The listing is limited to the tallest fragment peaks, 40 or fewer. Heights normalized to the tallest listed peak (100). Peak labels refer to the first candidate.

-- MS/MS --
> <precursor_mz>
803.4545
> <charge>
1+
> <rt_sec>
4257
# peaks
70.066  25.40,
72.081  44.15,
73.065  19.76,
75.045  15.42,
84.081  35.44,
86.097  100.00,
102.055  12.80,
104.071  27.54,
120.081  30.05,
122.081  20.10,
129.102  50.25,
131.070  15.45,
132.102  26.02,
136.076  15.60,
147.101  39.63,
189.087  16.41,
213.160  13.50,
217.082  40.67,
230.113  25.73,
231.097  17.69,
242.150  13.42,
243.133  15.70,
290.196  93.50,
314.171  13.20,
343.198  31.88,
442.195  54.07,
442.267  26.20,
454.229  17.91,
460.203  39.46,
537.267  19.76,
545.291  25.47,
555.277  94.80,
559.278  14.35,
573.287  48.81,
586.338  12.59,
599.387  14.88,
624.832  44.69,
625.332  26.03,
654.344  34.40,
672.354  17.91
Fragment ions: 132.102 -> y1+ +L, 231.097 -> b2+ +TE, 460.203 -> b5+ +TGA, 573.287 -> b6+ +L, 672.354 -> b7+ +V, 213.160 -> y2-H2O+, 442.195 -> b5-H2O+, 555.277 -> b6-H2O+, 654.344 -> b7-H2O+, 545.291 -> a6+, 230.113 -> internal TGA, 242.150 -> internal GAL, 343.198 -> internal TGAL, 72.081 -> Imm-V, 86.097 -> Imm-L/I, 102.055 -> Imm-E
Possible identities:
1. TETGALVL, probability 0.98
Mods: none; Formula: C35H62N8O13; Calculated mass: 802.4436 Da; Intensity explained: 48%; Backbone bonds with an ion: 4 of 7; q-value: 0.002; Protein: Nesprin-2 (SYNE2, Q8WXH0); Residues: 2484-2491; Species: Homo sapiens

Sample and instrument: Sample source (organism): Homo sapiens. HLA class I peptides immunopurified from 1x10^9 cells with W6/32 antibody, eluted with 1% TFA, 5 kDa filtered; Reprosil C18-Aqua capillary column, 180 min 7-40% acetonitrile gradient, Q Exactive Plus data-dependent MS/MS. Digestion: none; peptides measured without protease treatment. Fragmentation technique: HCD.